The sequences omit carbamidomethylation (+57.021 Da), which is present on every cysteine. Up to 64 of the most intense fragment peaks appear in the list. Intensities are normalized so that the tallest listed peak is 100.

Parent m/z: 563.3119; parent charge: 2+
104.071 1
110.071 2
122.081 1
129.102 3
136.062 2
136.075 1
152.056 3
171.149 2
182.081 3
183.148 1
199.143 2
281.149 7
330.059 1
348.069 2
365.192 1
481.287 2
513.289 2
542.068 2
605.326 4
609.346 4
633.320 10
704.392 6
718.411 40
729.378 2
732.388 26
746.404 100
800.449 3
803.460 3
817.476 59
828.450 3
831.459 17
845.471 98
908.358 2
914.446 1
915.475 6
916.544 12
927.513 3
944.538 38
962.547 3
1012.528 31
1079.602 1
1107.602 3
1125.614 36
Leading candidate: LPNRQHVVY
Assignment confidence: almost certain, 99%
Mods: none | Chemical formula: C51H80N16O13 | Theoretical neutral mass: 1124.6091 Da | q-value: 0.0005 | Source protein: Extracellular matrix protein 1 (ECM1, Q16610)
What each peak is: {"110.071": "immonium H", "136.075": "immonium Y", "171.149": "int. VV-CO", "182.081": "y1", "183.148": "a2", "199.143": "int. VV", "281.149": "y2", "365.192": "b6-NH3++", "481.287": "b4", "609.346": "b5", "633.320": "int. PNRQH", "718.411": "a6", "729.378": "b6-NH3", "732.388": "int. PNRQHV", "746.404": "b6", "817.476": "a7", "828.450": "b7-NH3", "845.471": "b7", "915.475": "y7", "916.544": "a8", "927.513": "b8-NH3", "944.538": "b8", "1012.528": "y8", "1125.614": "prec"}

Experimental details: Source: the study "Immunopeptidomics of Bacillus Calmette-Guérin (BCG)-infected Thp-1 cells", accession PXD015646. The sample: organism: Homo sapiens infected with Mycobacterium bovis BCG; strain: THP-1; material: macrophage-like cells (PMA-differentiated); treatment: infection with BCG-GFP; extract: HLA class I-bound peptides (W6/32 immunoprecipitation); fraction: pooled odd HPLC fractions. Prep note: protease digestion skipped. Run on Orbitrap Fusion Lumos.